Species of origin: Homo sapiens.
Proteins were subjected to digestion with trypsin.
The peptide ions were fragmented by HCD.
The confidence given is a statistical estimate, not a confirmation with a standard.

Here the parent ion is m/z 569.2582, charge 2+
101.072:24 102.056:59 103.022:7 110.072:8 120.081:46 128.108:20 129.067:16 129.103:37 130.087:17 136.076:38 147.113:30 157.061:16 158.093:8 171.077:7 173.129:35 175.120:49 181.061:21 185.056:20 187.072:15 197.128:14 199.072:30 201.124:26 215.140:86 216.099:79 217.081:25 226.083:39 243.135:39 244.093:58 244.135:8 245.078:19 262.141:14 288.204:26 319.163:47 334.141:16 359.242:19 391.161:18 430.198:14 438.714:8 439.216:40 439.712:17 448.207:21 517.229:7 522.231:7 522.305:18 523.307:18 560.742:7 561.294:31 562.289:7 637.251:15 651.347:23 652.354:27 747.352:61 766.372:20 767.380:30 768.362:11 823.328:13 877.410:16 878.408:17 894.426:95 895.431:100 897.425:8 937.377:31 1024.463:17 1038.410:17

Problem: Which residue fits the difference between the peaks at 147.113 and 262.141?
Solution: A residue mass of 115.027, that of aspartate (D), matches the observed gap of 115.028.

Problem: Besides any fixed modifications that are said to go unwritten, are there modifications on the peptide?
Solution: Yes (deamidation on Q7).

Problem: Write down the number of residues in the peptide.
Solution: It contains 10 residues.

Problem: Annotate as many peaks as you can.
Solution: imm E (102.056), imm F (120.081), y1-H2O (129.103), y1-NH3 (130.087), y1 (147.113), a2 (216.099), b2-H2O (226.083), b2 (244.093), y2 (262.141), y3 (319.163), internal EFG (334.141), b3 (391.161), y4-H2O (430.198), y8-H2O++ (438.714), y4 (448.207), p-NH3++ (560.742), y5 (561.294), y7 (747.352), y8-NH3 (877.410), y8-NH3 iso1 (878.408), y8 (894.426), y8 iso1 (895.431)

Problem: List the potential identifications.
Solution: NEFGEIQ[+0.9840]GDK, very strong

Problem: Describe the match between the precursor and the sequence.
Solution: The m/z calculates to 569.2566, so the error is +2.9 ppm.

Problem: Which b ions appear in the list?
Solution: b2 and b3.